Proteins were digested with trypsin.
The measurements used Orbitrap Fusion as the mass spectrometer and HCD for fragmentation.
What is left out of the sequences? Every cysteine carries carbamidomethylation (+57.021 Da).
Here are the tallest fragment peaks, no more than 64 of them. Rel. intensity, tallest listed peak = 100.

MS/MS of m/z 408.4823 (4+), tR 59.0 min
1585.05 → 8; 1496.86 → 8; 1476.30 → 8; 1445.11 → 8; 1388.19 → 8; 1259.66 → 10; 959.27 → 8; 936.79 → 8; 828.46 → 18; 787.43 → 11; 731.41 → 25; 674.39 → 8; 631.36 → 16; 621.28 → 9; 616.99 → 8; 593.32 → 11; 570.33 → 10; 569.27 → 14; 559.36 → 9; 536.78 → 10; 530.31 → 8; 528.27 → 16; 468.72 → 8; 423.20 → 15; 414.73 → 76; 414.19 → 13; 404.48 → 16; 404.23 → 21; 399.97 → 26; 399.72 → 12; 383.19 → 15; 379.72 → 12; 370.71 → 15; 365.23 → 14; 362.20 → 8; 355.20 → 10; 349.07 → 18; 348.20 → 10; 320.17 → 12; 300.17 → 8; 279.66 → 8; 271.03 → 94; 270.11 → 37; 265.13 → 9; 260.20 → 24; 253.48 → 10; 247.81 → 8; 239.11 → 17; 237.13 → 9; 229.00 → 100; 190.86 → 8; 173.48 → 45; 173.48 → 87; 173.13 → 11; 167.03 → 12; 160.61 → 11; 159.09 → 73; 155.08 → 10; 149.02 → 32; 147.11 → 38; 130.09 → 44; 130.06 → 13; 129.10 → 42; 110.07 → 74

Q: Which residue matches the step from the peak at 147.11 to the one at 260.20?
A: Delta = 113.09; match: leucine or isoleucine (L/I) (residue mass 113.08).

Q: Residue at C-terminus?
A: Lysine, written K.

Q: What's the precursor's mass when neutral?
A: 1629.900 Da, calculated as (m/z − 1.00728) × 4.

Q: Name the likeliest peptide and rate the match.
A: KVHTVTHPGDLWLK (confidence 99%)

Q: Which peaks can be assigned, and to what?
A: 147.11 (y1) | 260.20 (y2) | 559.36 (y4) | 674.39 (y5) | 731.41 (y6) | 828.46 (y7) | 414.73 (y7++) | 365.23 (b3) | 536.78 (b10++) | 593.32 (b11++) | 129.10 (y1-H2O) | 130.09 (y1-NH3) | 348.20 (b3-NH3) | 528.27 (b10-NH3++) | 404.23 (precursor-NH3++++) | 270.11 (int(PGD)) | 383.19 (int(PGDL)) | 569.27 (int(PGDLW)) | 110.07 (imm. H) | 159.09 (imm. W) | 404.48 (precursor-NH3++++ isotope)

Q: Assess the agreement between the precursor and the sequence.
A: Theoretical m/z = 408.4821, thus error = +0.6 ppm.

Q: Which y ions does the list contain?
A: y1, y2, y4, y5, y6 and y7.

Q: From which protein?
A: CBS domain-containing protein (CHLRE_12g528000v5, A8J5B8), residues 112 to 125; the same sequence is also encoded elsewhere (other genes: 1).